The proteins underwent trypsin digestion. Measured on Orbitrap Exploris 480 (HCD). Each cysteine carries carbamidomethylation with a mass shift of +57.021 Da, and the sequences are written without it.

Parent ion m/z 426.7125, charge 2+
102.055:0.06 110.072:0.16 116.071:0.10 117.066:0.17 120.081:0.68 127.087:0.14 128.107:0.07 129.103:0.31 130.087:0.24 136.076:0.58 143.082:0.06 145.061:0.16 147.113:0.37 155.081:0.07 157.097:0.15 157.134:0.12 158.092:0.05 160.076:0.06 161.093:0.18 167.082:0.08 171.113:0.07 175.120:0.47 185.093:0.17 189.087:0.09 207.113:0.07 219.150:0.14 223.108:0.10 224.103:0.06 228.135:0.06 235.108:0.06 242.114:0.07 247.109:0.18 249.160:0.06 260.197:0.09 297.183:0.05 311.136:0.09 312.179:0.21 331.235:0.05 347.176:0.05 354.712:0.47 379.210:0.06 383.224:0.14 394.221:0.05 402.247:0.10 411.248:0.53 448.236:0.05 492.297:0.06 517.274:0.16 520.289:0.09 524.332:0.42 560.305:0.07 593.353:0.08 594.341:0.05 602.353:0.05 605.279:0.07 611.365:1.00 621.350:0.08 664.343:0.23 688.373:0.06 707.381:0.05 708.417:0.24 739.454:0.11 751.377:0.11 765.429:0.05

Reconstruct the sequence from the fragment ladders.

Precursor neutral mass is 851.410 Da (m/z 426.7125, charge state 2+).

Take water plus a proton (19.018) as the start and read the y series from the C-terminus:
y1 175.120: +156.102 = R
y3 402.247: +227.127 = maybe A + R, or L/I + N, or Q + V; order not shown
y4 517.274: +115.027 = D
y5 664.343: +147.069 = F
y6 751.377: +87.034 = S
End of the y ladder to MH+: 101.04 = T

The steps fix TSFD[gap 227.127]R, where a mass stands for residues that they leave open.

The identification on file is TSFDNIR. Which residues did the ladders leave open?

227.127 Da is NI, whose residues add up to 227.127.
Total: 851.414 Da calculated, 851.410 Da from the precursor.

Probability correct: 90%
What each peak is: 120.081 (immonium F), 158.092 (y1-NH3), 161.093 (a2), 175.120 (y1), 189.087 (b2), 402.247 (y3), 517.274 (y4), 664.343 (y5), 751.377 (y6)